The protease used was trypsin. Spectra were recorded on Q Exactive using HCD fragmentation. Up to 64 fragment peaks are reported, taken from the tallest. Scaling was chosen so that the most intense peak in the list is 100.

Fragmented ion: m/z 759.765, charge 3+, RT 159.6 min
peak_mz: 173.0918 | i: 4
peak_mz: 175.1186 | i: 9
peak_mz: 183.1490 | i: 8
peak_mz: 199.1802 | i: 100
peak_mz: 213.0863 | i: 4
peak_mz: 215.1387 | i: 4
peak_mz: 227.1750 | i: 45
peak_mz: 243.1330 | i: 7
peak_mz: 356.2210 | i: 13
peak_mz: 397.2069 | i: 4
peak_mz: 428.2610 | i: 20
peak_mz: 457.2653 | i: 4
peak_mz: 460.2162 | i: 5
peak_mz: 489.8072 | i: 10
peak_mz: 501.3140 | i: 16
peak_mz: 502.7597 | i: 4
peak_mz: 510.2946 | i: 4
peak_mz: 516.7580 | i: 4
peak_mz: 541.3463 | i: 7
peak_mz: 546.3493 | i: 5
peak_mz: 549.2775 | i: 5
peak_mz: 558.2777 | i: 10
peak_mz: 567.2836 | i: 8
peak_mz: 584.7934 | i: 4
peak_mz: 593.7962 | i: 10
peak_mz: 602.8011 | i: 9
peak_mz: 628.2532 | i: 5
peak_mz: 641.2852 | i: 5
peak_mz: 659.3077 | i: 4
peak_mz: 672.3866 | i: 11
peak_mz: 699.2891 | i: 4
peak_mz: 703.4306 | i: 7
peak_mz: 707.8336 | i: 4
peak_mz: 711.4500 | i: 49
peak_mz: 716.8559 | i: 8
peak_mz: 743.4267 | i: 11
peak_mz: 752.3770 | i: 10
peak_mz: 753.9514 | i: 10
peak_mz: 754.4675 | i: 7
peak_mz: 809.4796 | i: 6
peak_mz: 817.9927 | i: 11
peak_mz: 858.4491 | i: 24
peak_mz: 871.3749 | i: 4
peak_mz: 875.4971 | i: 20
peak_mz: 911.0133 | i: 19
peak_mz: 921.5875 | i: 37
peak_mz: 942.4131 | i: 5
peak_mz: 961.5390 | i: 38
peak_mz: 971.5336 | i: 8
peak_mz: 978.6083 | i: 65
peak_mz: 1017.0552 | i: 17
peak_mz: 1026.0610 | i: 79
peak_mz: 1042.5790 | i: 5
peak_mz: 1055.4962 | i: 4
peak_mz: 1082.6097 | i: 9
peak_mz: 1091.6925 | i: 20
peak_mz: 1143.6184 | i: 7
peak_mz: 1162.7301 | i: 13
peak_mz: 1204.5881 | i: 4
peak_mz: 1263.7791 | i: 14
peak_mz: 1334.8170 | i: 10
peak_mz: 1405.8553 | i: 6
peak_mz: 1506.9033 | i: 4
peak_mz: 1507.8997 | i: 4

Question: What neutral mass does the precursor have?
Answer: Neutral mass = 3 × (m/z − 1.00728) = 2276.273 Da.

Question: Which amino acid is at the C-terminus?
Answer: It is arginine (R).

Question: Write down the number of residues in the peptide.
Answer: Residue count: 22.

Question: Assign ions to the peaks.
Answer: 175.12 y1, 501.31 y4, 711.45 y6, 921.59 y8, 978.61 y9, 489.81 y9++, 1091.69 y10, 546.35 y10++, 1162.73 y11, 1263.78 y12, 1334.82 y13, 1405.86 y14, 703.43 y14++, 1506.90 y15, 753.95 y15++, 875.50 y17++, 911.01 y18++, 961.54 y19++, 1026.06 y20++, 1082.61 y21++, 227.18 b2, 356.22 b3, 457.27 b4, 1017.06 y20-H2O++, 510.29 b5-H2O, 199.18 a2, 173.09 internal TA, 215.14 internal IE-CO, 243.13 internal IE, 1507.90 y15 M+1

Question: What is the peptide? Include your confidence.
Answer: IIETADQTAATAIGPIPLPTKR
Confidence in the match: 99%
Other contenders: none in contention